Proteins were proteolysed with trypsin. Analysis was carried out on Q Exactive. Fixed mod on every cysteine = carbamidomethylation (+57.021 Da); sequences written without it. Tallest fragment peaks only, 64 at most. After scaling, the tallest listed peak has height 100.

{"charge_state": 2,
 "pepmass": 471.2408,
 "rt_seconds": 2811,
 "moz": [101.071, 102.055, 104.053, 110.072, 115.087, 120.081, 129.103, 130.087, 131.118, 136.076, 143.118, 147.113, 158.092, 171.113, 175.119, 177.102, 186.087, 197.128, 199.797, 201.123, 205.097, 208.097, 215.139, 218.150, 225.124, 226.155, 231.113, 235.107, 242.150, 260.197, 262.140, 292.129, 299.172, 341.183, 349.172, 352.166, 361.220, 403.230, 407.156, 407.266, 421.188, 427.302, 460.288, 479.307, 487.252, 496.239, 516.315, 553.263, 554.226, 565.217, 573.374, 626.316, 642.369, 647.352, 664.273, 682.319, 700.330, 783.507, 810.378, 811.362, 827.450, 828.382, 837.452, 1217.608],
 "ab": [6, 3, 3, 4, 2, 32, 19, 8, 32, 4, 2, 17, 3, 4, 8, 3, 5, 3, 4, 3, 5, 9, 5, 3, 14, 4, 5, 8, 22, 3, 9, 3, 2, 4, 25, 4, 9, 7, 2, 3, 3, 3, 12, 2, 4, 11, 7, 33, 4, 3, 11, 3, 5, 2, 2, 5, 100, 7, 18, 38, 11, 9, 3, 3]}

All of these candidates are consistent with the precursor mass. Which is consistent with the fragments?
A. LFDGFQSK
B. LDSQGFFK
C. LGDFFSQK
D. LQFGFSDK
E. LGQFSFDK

Pick D, LQFGFSDK. Matched b and y ion counts: 2 for A, 2 for B, 3 for C, 8 for D and 6 for E.

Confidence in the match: very strong, 99%
Fragment matches: 101.071 = imm. Q, 120.081 = imm. F, 129.103 = y1-H2O, 130.087 = y1-NH3, 147.113 = y1, 177.102 = int FG-CO, 205.097 = int FG, 225.124 = b2-NH3, 235.107 = int FS, 242.150 = b2, 262.140 = y2, 292.129 = int GFS, 349.172 = y3, 352.166 = int FGF, 361.220 = a3, 407.156 = int GFSD, 496.239 = y4, 553.263 = y5, 682.319 = y6-H2O, 700.330 = y6, 810.378 = y7-H2O, 811.362 = y7-NH3, 828.382 = y7
Probably mixed in: LGDPKDPLLVSVR [z=3] - 171.113 = b2, 175.119 = y1, 460.288 = y4, 573.374 = y5, 626.316 = b6, 783.507 = y7